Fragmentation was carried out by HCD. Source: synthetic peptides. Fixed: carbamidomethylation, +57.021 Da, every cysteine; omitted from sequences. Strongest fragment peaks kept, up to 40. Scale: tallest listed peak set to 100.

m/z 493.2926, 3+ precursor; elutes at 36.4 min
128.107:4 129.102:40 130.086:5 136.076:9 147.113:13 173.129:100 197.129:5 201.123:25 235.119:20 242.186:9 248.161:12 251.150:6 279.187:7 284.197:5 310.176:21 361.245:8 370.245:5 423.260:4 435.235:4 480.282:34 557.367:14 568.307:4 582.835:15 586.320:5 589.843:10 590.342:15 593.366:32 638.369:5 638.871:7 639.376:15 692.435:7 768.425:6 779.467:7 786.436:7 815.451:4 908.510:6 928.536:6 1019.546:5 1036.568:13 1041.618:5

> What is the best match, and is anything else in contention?
SIIKQESVLGLYK
Confidence in the match: secure
Other contenders: none found

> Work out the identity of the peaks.
a2+ 173.129
y1-H2O+ 129.102
y4+ 480.282
y5+ 593.366
b2+ 201.123
y2+ 310.176
y10++ 582.835
y11++ 639.376
y9+ 1036.568
y1+ 147.113
int(IK) 242.186
imm(Y) 136.076
y6+ 692.435
y7+ 779.467
b7+ 786.436
b7-H2O+ 768.425
y8+ 908.510
int(LGL) 284.197
int(IKQ) 370.245
y1-NH3+ 130.086
y9-NH3+ 1019.546
y3+ 423.260

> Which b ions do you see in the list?
b2 and b7.

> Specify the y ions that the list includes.
y1, y2, y3, y4, y5, y6, y7, y8, y9, y10 and y11.

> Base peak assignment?
m/z: 173.129 | Ion: a2+ | Description: the first 2 residues (SI), charge 1+, minus CO

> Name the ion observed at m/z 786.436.
The signal at m/z 786.436 corresponds to b7+, namely the first 7 residues (SIIKQES), charge 1+.